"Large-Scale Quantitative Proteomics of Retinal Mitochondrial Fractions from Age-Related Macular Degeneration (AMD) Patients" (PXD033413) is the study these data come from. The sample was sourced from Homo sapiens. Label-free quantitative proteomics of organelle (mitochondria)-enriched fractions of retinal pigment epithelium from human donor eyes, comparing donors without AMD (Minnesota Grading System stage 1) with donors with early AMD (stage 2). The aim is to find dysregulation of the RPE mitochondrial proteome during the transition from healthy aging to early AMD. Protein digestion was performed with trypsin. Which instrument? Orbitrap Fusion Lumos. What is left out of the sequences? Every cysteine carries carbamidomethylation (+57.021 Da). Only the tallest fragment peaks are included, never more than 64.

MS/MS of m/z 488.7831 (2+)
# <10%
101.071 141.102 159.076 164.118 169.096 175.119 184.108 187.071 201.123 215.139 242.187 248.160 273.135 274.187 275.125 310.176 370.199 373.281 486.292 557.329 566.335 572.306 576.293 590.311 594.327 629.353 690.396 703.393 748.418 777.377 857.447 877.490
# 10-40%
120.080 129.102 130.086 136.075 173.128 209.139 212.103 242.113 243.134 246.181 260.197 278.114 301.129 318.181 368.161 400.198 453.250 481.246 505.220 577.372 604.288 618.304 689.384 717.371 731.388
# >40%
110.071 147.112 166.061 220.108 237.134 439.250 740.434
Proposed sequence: VHYGFILK, probability 99%
Calculated mass: 975.5542 Da
Matched intensity: 69%
Backbone bonds with an ion: 6 of 7
Observed mass: 975.552 Da
Annotation: imm. H (110.071), imm. F (120.080), y1-H2O (129.102), y1-NH3 (130.086), imm. Y (136.075), y1 (147.112), a2 (209.139), b4-H2O 2+ (220.108), b2 (237.134), y2-H2O (242.187), y2 (260.197), internal-HY-CO (273.135), internal-HY (301.129), internal-GFI (318.181), internal-YGF (368.161), y3 (373.281), b3 (400.198), y7 2+ (439.250), internal-YGFI (481.246), internal-HYGF (505.220), a5 (576.293), y5 (577.372), b5 (604.288), b6 (717.371), y6 (740.434), y7 (877.490)